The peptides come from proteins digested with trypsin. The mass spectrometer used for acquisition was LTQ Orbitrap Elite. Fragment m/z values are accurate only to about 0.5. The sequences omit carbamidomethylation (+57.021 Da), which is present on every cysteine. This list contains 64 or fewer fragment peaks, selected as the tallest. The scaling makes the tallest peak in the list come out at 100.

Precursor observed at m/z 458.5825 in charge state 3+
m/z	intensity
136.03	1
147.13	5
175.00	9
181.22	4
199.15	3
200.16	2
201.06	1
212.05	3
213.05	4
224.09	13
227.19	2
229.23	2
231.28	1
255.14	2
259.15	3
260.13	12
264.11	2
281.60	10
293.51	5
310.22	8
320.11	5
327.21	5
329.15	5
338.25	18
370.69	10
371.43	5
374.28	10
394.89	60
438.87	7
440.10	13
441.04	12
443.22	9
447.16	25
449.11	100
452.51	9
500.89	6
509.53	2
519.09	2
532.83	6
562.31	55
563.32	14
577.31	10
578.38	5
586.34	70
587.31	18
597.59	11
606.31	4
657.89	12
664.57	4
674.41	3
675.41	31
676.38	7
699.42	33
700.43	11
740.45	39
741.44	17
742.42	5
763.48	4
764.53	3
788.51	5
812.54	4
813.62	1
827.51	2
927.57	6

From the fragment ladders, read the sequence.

The precursor m/z of 458.5825 at charge 3+ translates to a neutral mass of 1372.726 Da.

Take water plus a proton (19.018) as the start and read the y series from the C-terminus:
y? 181.22: +162.20 = a gap that this step does not resolve
y? 310.22: +129.00 = E
y? 447.16: +136.94 = H
y? 562.31: +115.15 = D
y? 675.41: +113.10 = L/I
y? 788.51: +113.10 = L/I
Going from the last y ion to the whole peptide (MH+): 585.22 = a gap that this step does not resolve

From a start of one proton (1.007), the b ions read from the N-terminal end:
b2 260.13: +259.12 = possibly C(+57.02) + V, or K/Q + M (order not shown)
b3 374.28: +114.15 = N
b5 586.34: +212.06 = possibly D + P, or L/I + V (order not shown)
b6 699.42: +113.08 = L/I
b7 812.54: +113.12 = L/I
b8 927.57: +115.03 = D
Delta mass, final b ion to full peptide (MH+ minus water): 428.15 = a gap that this step does not resolve

So far the sequence reads {259.12}N{212.06}LLDHE{162.20}, with masses in place of the unread parts. Any L could be I.

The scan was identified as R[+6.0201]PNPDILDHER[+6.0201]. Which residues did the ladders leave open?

- R[+6.0201]P: calculated 259.174, observed 259.12
- PD: calculated 212.080, observed 212.06
- R[+6.0201]: calculated 162.121, observed 162.20
Total: 1372.725 Da calculated, 1372.726 Da from the precursor.

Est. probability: 99%
Ion assignments:
  181.22 y1
  224.09 y3^2+
  260.13 b2
  281.60 y4^2+
  310.22 y2
  338.25 y5^2+
  374.28 b3
  394.89 y6^2+
  443.22 y7-H2O^2+ or a4
  447.16 y3
  452.51 y7^2+
  500.89 y8^2+
  532.83 b9^2+
  562.31 y4
  563.32 y4 isotope
  586.34 b5
  587.31 b5 isotope
  597.59 b10^2+ or y10-H2O^2+
  606.31 y10^2+
  675.41 y5
  676.38 y5 isotope
  699.42 b6
  700.43 b6 isotope
  788.51 y6
  812.54 b7
  813.62 b7 isotope
  927.57 b8